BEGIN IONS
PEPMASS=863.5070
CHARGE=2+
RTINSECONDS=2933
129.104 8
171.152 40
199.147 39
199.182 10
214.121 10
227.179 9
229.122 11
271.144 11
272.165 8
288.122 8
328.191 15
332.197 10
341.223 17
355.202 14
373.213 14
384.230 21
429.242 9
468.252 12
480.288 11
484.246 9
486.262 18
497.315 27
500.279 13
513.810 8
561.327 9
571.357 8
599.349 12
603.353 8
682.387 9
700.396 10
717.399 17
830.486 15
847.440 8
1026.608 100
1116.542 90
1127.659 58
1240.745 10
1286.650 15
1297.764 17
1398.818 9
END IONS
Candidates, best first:
- VVETGITPVINTGIANK (firm, 99%)
Monoisotopic mass: 1724.9672 Da
Explained intensity: 63%
Neutral mass: 1724.999 Da
Order not shown by the fragments: P8-V9, T12-I14, A15-K17
Interpreted peaks: 129.10: y1-H2O, 171.15: a2, 199.15: b2, 229.12: int. VE, 272.17: int. TGI, 288.12: int. ETG, 328.19: b3, 332.20: y3, 373.21: int. TGIT, 429.24: b4, 468.25: b5-H2O, 486.26: b5, 513.81: y10²⁺, 571.36: a6, 599.35: b6, 603.35: y6, 682.39: b7-H2O, 700.40: b7, 717.40: y7, 830.49: y8, 1026.61: y10, 1127.66: y11, 1240.75: y12, 1297.76: y13, 1398.82: y14
Likely also present: IINVGIPGDTTNGGLER, 2+, precursor 863.47. Ions: 227.18: b2, 341.22: b3, 497.32: b5, 847.44: y8, 1116.54: y11, 1286.65: y13

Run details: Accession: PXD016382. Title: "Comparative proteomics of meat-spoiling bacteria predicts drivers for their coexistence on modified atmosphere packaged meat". Recorded for this sample: material: bacterial cells; medium: meat simulation medium; time: exponential growth phase. Proteolytic enzyme: trypsin. The instrument in this experiment was Q Exactive HF-X; ions were fragmented by HCD.